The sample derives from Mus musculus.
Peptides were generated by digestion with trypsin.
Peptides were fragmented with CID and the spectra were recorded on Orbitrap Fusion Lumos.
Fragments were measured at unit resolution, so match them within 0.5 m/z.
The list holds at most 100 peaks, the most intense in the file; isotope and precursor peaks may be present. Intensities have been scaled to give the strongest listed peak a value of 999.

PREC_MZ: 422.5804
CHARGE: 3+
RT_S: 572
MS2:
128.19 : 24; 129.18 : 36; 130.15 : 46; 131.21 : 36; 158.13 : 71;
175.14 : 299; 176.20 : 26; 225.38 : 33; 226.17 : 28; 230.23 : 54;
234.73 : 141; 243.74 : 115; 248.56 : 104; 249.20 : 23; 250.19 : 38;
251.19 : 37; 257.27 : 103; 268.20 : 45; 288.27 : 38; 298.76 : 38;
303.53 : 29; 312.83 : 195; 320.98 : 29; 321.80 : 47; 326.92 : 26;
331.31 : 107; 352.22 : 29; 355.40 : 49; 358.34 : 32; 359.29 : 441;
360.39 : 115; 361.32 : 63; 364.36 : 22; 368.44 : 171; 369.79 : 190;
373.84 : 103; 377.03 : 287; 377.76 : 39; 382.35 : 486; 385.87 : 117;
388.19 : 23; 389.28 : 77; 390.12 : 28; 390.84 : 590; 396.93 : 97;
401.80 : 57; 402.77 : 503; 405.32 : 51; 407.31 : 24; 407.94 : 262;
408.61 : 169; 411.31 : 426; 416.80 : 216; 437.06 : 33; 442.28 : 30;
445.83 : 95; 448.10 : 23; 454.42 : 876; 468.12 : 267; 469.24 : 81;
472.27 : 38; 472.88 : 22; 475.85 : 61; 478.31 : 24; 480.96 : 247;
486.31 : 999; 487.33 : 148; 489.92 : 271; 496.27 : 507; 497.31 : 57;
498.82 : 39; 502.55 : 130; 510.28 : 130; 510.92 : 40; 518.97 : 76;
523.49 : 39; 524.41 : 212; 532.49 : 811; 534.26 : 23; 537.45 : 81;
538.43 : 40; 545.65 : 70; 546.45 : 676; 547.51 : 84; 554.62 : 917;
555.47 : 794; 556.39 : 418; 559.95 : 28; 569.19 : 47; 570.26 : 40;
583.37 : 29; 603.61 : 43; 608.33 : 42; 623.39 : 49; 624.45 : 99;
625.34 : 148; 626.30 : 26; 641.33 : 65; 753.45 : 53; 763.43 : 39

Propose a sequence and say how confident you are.
[TMT6plex]-EHQRPTLR (confidence 0.99)

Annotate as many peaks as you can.
486.31 (y4), 454.42 (y7++), 546.45 (b7++), 390.84 (b4++), 496.27 (b2), 359.29 (b1), 175.14 (y1), 489.92 (b6++), 480.96 (b6-H2O++), 416.80 (precursor-H2O+++), 312.83 (b3++ or y5-H2O++), 487.33 (y4 isotope), 385.87 (y6++), 243.74 (y4++), 360.39 (b1 isotope), 331.31 (a1), 248.56 (b2++), 624.45 (b3 or y5-H2O), 537.45 (b7-H2O++), 389.28 (y3), 497.31 (b2 isotope), 288.27 (y2), 390.12 (y3 isotope)

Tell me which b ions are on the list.
b1, b2, b4, b6 and b7.

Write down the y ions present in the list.
y1, y2, y3, y4, y6 and y7.